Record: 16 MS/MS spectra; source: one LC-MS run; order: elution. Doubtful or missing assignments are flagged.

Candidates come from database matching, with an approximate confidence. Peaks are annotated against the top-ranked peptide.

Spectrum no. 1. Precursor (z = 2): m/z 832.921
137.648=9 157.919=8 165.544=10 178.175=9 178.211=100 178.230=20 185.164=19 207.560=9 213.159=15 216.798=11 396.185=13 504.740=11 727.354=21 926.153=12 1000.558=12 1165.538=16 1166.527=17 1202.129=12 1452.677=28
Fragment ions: 1165.538 is y9, 1452.677 is y12, 213.159 is b2, 185.164 is a2
Best match: VISSIEQK(gg)TDTSDK (prob. 45%); alternatively VISSIEQKTDTSDK(gg) (prob. 15%)
The site of the modification is ambiguous.

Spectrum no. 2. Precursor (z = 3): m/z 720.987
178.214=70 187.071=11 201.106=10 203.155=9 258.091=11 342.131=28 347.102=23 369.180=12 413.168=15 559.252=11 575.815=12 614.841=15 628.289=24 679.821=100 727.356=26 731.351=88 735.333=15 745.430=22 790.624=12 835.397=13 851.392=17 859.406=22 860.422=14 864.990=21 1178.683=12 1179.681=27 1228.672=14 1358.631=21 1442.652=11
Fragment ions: 731.351 is y6, 859.406 is y7, 1358.631 is y10, 679.821 is y10^2, 851.392 is y13^2, 187.071 is b2, 347.102 is b3, 559.252 is b5, 735.333 is y11-H2O^2, 258.091 is internal PC(cam), 342.131 is internal DEP, 628.289 is internal PC(cam)K(gg)Q
Best match: GEC(cam)LVDEPC(cam)K(gg)QPC(cam)TTPR (prob. 90%)

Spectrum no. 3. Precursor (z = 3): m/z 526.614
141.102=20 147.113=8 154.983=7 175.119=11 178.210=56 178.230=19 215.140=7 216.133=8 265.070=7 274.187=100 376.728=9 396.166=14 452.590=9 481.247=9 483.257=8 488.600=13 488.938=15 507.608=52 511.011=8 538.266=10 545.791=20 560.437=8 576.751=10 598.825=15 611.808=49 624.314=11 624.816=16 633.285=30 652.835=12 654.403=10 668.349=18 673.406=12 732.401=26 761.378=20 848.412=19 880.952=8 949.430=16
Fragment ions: 175.119 is y1, 274.187 is y2, 633.285 is y5, 761.378 is y6, 848.412 is y7, 481.247 is y8^2, 611.808 is y10^2, 668.349 is y11^2, 652.835 is b10^2, 216.133 is internal SK
Best match: K(gg)LFNLSKEDDVR (prob. 99%)

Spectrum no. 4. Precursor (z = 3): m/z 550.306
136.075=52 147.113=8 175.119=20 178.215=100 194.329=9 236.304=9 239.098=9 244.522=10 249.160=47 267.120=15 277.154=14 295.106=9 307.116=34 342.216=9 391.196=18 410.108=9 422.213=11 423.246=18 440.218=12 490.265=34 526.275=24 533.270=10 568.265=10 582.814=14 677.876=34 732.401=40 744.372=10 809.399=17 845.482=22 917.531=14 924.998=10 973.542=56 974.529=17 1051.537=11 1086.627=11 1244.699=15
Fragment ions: 175.119 is y1, 391.196 is y3, 490.265 is y4, 732.401 is y5, 845.482 is y6, 423.246 is y6^2, 973.542 is y8, 1086.627 is y9, 1244.699 is y11, 277.154 is b2, 677.876 is y12-H2O^2, 249.160 is a2, 342.216 is internal K(gg)V, 136.075 is imm(Y)
Best match: IYQGTLGAIK(gg)VTDR (prob. 99%)

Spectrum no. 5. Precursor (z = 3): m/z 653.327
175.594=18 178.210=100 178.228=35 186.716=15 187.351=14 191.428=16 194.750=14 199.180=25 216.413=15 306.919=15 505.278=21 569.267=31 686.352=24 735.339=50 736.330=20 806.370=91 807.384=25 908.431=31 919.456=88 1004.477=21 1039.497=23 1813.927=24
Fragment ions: 505.278 is y5, 735.339 is y7, 806.370 is y8, 919.456 is y9, 686.352 is y14^2, 1039.497 is b9, 569.267 is b4-H2O, 908.431 is b8-H2O
Best match: ESQK(gg)PQGGILADDMGLGK (prob. 90%)

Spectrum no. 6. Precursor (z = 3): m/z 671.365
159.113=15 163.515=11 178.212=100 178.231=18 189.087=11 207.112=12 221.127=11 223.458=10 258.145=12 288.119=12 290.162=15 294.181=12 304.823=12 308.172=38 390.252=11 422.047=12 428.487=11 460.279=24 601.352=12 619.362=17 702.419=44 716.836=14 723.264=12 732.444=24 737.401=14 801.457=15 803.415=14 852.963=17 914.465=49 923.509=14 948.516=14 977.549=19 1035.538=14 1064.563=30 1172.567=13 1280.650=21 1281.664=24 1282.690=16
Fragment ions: 460.279 is y4, 702.419 is y5, 977.549 is y7, 1064.563 is y8, 1280.650 is y10, 852.963 is y14^2, 308.172 is b3, 619.362 is b6, 732.444 is b7, 948.516 is b9, 1035.538 is b10, 258.145 is y2-H2O, 290.162 is b3-H2O, 601.352 is b6-H2O, 801.457 is b8-H2O, 803.415 is b14-H2O^2, 1281.664 is y10 iso1
Best match: GIHPTIISESFQK(gg)ALEK (prob. 90%)

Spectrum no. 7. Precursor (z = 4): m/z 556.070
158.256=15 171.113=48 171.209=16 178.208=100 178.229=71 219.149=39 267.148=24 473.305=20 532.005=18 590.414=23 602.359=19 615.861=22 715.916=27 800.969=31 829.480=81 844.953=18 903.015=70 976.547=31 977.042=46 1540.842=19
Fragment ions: 615.861 is y9^2, 715.916 is y11^2, 800.969 is y13^2, 829.480 is y14^2, 903.015 is y15^2, 976.547 is y16^2, 171.113 is b2, 977.042 is y16^2 iso1
Best match: VAVFFGGLSIK(gg)KDEEVLKK (prob. 40%); alternatively VAVFFGGLSIKK(gg)DEEVLKK (prob. 35%); alternatively VAVFFGGLSIKKDEEVLK(gg)K (prob. 10%)
The site of the modification is ambiguous.

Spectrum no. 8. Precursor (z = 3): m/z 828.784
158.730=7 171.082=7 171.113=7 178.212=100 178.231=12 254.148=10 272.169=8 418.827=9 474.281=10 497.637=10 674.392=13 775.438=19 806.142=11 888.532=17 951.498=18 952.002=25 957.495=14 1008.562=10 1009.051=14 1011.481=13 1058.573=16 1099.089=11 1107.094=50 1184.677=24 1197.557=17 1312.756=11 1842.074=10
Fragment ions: 474.281 is y3, 674.392 is y5, 775.438 is y6, 888.532 is y7, 1184.677 is y10, 1312.756 is y11, 951.498 is y16^2, 1058.573 is y18^2, 1107.094 is y19^2, 254.148 is b3-H2O, 952.002 is y16^2 iso1
Best match: ASLPTLGFTHFQPAQLTTVGK(gg)R (prob. 90%)

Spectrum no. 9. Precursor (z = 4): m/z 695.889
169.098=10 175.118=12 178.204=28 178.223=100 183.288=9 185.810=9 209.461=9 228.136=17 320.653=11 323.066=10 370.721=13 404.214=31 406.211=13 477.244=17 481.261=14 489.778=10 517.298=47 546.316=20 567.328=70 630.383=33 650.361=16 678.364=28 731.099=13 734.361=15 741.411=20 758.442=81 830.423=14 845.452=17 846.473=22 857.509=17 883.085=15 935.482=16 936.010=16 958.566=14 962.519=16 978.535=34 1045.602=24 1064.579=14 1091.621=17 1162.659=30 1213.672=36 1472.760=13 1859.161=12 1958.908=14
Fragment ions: 404.214 is y4, 517.298 is y5, 630.383 is y6, 758.442 is y7, 857.509 is y8, 958.566 is y9, 1045.602 is y10, 1213.672 is y12, 845.452 is y15^2, 650.361 is b7, 978.535 is b10, 489.778 is b10^2, 1091.621 is b11, 546.316 is b11^2, 1162.659 is b12, 962.519 is b18^2, 741.411 is y7-NH3, 370.721 is y7-H2O^2, 846.473 is b9-H2O, 481.261 is b10-NH3^2, 169.098 is internal PA, 228.136 is internal NL, 406.211 is internal K(gg)Y, 477.244 is internal AK(gg)Y
Best match: LIAHAGSLTNLAK(gg)YPASTVQILGAEK (prob. 90%)

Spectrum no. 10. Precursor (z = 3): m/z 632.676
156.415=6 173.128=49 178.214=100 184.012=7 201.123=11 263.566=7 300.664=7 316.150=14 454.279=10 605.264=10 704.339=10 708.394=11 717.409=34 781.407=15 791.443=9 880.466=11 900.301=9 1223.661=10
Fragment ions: 781.407 is y7, 1223.661 is y10, 717.409 is y12^2, 201.123 is b2, 316.150 is b3, 708.394 is y12-H2O^2, 173.128 is a2
Best match: SIDFPLTK(gg)VYVVEGSK (prob. 90%)

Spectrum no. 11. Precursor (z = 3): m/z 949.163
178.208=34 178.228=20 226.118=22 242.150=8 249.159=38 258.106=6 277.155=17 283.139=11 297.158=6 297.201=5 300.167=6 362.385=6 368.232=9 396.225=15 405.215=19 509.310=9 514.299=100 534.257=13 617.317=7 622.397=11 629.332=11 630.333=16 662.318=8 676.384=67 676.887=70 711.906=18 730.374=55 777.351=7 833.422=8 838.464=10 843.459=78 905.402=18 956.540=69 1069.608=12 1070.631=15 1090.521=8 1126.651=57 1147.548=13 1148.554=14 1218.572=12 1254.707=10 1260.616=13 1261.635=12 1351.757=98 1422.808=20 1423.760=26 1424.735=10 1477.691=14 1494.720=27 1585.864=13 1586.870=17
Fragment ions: 514.299 is y4, 629.332 is y5, 730.374 is y6, 843.459 is y7, 956.540 is y8, 1126.651 is y10, 1254.707 is y11, 1351.757 is y12, 676.384 is y12^2, 1422.808 is y13, 711.906 is y13^2, 1585.864 is y14, 277.155 is b2, 405.215 is b3, 534.257 is b4, 662.318 is b5, 905.402 is b7, 1147.548 is b8, 1260.616 is b9, 1494.720 is b11, 1477.691 is b11-NH3, 249.159 is a2, 226.118 is internal PQ, 242.150 is internal IQ, 283.139 is internal PQG, 297.158 is internal APQ, 396.225 is internal PQGL, 509.310 is internal PQGLL, 622.397 is internal PQGLLL, 676.887 is y12^2 iso1, 1148.554 is b8 iso1, 1586.870 is y14 iso1
Best match: YIQEQNEK(gg)IYAPQGLLLTDPIER (prob. 99%)

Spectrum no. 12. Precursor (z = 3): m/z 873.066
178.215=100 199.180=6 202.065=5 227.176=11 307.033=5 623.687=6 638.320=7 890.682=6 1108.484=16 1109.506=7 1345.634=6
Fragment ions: 1108.484 is y8, 227.176 is b2, 199.180 is a2
Best match: LLLAGYDDFNC(cam)NIWDAM(ox)K(gg)GDR (prob. 60%)

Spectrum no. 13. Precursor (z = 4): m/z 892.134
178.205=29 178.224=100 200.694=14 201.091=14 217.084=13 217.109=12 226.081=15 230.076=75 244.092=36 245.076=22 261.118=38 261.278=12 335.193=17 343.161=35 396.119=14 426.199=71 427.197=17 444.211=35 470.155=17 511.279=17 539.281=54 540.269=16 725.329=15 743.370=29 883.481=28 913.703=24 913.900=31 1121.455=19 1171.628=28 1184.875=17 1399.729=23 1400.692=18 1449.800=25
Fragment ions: 261.118 is y2, 230.076 is b2, 343.161 is b3, 444.211 is b4, 743.370 is b6, 244.092 is y2-NH3, 426.199 is b4-H2O, 539.281 is b5-H2O, 540.269 is b5-NH3, 245.076 is internal ED
Best match: DNLTLWTSDMQGDGEEQNK(gg)EALQDVEDENQ (prob. 60%)

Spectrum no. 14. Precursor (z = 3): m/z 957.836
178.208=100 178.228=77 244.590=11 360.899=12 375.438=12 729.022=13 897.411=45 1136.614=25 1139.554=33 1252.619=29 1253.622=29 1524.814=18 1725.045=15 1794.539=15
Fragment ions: 897.411 is y8, 1139.554 is y9, 1252.619 is y10, 1136.614 is b10, 1253.622 is y10 iso1
Best match: DIKPQNLLVDPDTAVLK(gg)LC(cam)DFGSAK (prob. 60%)

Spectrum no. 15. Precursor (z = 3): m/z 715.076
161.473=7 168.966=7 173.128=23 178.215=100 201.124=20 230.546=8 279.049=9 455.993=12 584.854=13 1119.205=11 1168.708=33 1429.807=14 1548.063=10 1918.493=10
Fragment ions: 1168.708 is y9, 584.854 is y9^2, 1429.807 is y11, 201.124 is b2, 173.128 is a2
Best match: SLAETVLNFPLDK(gg)SLLLR (prob. 60%)

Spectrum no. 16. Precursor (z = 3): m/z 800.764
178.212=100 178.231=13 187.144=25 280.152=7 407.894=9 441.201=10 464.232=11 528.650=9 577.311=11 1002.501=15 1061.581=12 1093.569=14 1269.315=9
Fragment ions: 464.232 is y4, 577.311 is y5, 1061.581 is y9, 1093.569 is y18^2, 187.144 is a2, 441.201 is internal PDEV
Best match: TLPDEVLTK(gg)EVEELILTESK (prob. 60%)

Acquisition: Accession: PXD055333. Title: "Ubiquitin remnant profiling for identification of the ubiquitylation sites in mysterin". The origin of the sample is Homo sapiens. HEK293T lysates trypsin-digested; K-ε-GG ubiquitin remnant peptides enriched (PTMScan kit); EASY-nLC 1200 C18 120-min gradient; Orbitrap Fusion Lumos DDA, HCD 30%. Sample conditions: strain: HEK293T; material: cells; extract: K-ε-GG ubiquitin remnant peptide enrichment. The protease used was trypsin. Mass spectrometer: Orbitrap Fusion Lumos. Fragmentation method: HCD.